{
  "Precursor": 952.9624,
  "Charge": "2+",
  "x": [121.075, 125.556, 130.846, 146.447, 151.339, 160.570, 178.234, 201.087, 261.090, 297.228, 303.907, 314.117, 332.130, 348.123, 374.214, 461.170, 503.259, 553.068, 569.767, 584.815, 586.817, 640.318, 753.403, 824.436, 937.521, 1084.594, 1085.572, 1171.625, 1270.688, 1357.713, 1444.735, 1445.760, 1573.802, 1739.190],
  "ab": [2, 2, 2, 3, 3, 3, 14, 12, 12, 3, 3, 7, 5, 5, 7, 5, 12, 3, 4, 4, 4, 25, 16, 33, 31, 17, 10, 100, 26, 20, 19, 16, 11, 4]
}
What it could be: {"EAMESSVSFLALHEQAR": "almost certain"}
Modifications: none | Mass error: +0.2 ppm | Bonds covered: 13 of 16
Annotated peaks: b2 = 201.087, int. ME = 261.090, b3-H2O = 314.117, b3 = 332.130, int. MES = 348.123, y3 = 374.214, b4 = 461.170, y4 = 503.259, y5 = 640.318, y6 = 753.403, y7 = 824.436, y8 = 937.521, y9 = 1084.594, y10 = 1171.625, y11 = 1270.688, y12 = 1357.713, y13 = 1444.735, y14 = 1573.802

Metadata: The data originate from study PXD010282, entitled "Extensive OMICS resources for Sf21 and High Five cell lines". The study covers Spodoptera frugiperda and Trichoplusia ni. Digested with trypsin. Fragments with a clear isotope pattern were recalculated as singly charged ions.